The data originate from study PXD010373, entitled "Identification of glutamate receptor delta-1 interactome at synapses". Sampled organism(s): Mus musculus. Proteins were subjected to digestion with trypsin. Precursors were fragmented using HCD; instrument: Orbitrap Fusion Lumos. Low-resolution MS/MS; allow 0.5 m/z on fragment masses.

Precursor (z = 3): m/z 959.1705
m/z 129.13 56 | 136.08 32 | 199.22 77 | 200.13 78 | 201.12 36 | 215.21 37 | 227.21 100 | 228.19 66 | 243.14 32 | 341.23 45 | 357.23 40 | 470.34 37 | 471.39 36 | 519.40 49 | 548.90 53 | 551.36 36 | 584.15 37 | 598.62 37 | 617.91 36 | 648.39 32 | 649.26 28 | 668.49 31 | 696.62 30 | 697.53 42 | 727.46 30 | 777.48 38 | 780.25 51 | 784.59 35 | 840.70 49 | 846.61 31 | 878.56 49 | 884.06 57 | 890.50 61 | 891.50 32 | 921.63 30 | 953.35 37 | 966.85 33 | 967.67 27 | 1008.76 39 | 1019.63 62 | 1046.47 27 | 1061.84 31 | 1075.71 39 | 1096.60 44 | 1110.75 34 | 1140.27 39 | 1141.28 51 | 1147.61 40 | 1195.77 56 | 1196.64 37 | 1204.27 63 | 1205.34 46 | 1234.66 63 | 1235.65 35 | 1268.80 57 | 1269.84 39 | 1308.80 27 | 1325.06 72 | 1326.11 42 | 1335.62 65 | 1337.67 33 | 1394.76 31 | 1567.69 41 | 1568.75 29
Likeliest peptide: ILLEKELQEVITMTSQELEESREK
How sure: 0.99
Also possible: none
Modifications: none; Calculated monoisotopic mass: 2874.4896 Da; Precursor mass error: +0.0 ppm; Share of listed intensity explained: 55%; Protein's organism: Mus musculus; Order taken from the database: L7-E9, T12-M13, S21-K24
Fragment ions: 129.13 = y1-18 | 199.22 = a2 | 227.21 = b2 | 519.40 = y4 | 548.90 = b9^2 | 598.62 = b10^2 | 648.39 = y5 | 668.49 = y11^2 | 696.62 = b12-18^2 | 777.48 = y6 | 784.59 = y13^2 | 884.06 = y22^3 | 890.50 = y7 | 891.50 = y7 M+1 | 921.63 = y23^3 | 953.35 = precursor-18^3 | 1019.63 = y8 | 1075.71 = y18^2 | 1096.60 = b9 | 1140.27 = y19^2 | 1147.61 = y9 | 1195.77 = b10 | 1196.64 = b10 M+1 | 1204.27 = y20^2 | 1234.66 = y10 | 1235.65 = y10 M+1 | 1268.80 = y21^2 | 1308.80 = b11 | 1325.06 = y22^2 | 1335.62 = y11 | 1567.69 = y13 | 1568.75 = y13 M+1